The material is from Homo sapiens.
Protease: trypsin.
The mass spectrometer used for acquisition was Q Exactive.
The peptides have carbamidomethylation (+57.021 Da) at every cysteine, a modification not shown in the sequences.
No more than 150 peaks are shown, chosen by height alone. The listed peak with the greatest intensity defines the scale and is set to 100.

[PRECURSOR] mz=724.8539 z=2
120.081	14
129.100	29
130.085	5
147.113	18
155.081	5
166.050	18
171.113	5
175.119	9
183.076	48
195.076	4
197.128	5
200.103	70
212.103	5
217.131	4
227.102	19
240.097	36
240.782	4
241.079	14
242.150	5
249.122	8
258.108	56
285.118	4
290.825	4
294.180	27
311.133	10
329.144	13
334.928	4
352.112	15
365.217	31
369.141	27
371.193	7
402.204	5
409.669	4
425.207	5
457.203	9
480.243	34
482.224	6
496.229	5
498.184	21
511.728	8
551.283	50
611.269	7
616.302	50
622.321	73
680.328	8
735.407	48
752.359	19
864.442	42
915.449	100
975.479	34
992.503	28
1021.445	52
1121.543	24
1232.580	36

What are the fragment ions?
mz,ion
147.11,y1
294.18,y2
365.22,y3
480.24,y4
551.28,y5
622.32,y6
735.41,y7
864.44,y8
992.50,y9
1121.54,y10
200.10,b2
457.20,b4
129.10,y1-18
130.09,y1-17
975.48,y9-17
1232.58,y11-17
616.30,y11-18(2+)
680.33,y12-18(2+)
183.08,b2-17
311.13,b3-17
240.10,internal QE-18
258.11,internal QE
329.14,internal AADA
371.19,internal QEL
120.08,immonium F

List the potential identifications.
AQQEQELAADAFK
Certainty: 99%

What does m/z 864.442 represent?
m/z 864.442 is assigned as y8, that is, the last 8 residues (ELAADAFK), charge 1+.